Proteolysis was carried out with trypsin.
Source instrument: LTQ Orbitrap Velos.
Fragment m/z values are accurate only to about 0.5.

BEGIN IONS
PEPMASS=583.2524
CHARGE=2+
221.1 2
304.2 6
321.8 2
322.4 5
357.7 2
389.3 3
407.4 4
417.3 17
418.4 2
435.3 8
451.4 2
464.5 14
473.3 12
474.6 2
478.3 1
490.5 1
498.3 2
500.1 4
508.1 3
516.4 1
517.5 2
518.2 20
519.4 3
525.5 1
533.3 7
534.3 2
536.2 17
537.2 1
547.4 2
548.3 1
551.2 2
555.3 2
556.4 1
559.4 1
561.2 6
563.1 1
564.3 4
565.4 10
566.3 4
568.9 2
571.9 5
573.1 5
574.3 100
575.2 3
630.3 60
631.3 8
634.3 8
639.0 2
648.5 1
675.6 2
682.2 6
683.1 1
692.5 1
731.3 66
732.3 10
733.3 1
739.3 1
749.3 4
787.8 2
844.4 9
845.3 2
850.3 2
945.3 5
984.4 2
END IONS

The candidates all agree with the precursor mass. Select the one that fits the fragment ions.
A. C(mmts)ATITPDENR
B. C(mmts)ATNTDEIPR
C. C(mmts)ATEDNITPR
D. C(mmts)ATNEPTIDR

Choose A, C(mmts)ATITPDENR. b and y ions that find a matching peak: 11 for A, 6 for B, 7 for C and 6 for D.

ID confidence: secure
Annotation: {"p-18^2": 574.3, "y6": 731.3, "y5": 630.3, "b5-18": 518.2, "b4-18": 417.3, "b5": 536.2, "y8-18^2": 464.5, "y8^2": 473.3, "y6 iso1": 732.3, "y7": 844.4, "y5 iso1": 631.3, "b4": 435.3, "y4": 533.3, "b3-18": 304.2, "y8": 945.3, "a5": 508.1, "b2": 221.1, "b4-18 iso1": 418.4, "y7 iso1": 845.3, "y4 iso1": 534.3, "b5 iso1": 537.2}